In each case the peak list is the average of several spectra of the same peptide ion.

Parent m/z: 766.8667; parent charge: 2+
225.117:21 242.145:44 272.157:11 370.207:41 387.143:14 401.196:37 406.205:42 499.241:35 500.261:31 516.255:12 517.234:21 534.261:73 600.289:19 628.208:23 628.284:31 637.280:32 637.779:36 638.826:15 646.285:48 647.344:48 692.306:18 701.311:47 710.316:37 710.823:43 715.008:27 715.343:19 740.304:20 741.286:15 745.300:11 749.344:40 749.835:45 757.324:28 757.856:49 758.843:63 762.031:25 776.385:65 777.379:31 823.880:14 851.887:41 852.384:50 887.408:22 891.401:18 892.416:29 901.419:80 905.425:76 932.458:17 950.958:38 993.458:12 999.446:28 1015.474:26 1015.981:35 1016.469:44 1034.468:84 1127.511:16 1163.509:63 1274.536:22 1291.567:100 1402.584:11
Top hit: LQQEEEELQMQK
Match probability: 99%
Modified residues: none | Chemical formula: C63H105N17O25S | Calculated mass: 1531.7188 Da
Labelled peaks: {"y10": 1291.567, "y8": 1034.468, "y7": 905.425, "y4": 534.261, "y6": 776.385, "y9": 1163.509, "p-H2O++": 757.856, "y10++": 646.285, "y5": 647.344, "y11-H2O++": 701.311, "b2": 242.145, "y8-H2O": 1016.469, "y11++ M+1": 710.823, "y3": 406.205, "b3": 370.207, "y11++": 710.316, "y10-NH3++": 637.779, "b4": 499.241, "y10-H2O++": 637.280, "b5": 628.284, "y6 M+1": 777.379, "b8": 999.446, "b6": 757.324, "y7-H2O": 887.408, "y10-NH3": 1274.536, "b2-NH3": 225.117, "y4-NH3": 517.234, "b6-NH3": 740.304, "a5": 600.289, "b9": 1127.511, "internal QEE": 387.143, "y4-H2O": 516.255, "y11-NH3": 1402.584}

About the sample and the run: The sample was sourced from Zea mays. The technique used to fragment the peptides was CID.